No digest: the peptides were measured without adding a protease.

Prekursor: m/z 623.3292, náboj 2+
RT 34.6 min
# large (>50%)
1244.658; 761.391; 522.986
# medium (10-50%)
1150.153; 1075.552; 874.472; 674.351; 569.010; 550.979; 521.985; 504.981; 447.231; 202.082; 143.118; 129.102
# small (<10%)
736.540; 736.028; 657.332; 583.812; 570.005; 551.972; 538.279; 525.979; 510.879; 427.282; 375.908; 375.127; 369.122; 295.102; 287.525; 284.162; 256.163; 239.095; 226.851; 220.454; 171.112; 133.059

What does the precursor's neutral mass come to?
1244.644 Da [(m/z − 1.00728) × 2].

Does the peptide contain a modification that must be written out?
Nope.

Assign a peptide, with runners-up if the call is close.
GISNLSQVRASN
Reliability: near certain, 99%
Other contenders: -

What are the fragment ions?
ion	m/z
y1	133.06
y4	447.23
y6	674.35
y7	761.39
y8	874.47
y10	1075.55
y10++	538.28
b2	171.11
y2-H2O	202.08
y6-NH3	657.33
a2	143.12

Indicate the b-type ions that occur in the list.
b2.

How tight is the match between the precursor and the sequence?
That is an error of -2.8 ppm, since the calculated m/z is 623.3309.

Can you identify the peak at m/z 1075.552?
Ion y10 is the peak at m/z 1075.552: the last 10 residues (SNLSQVRASN), charge 1+.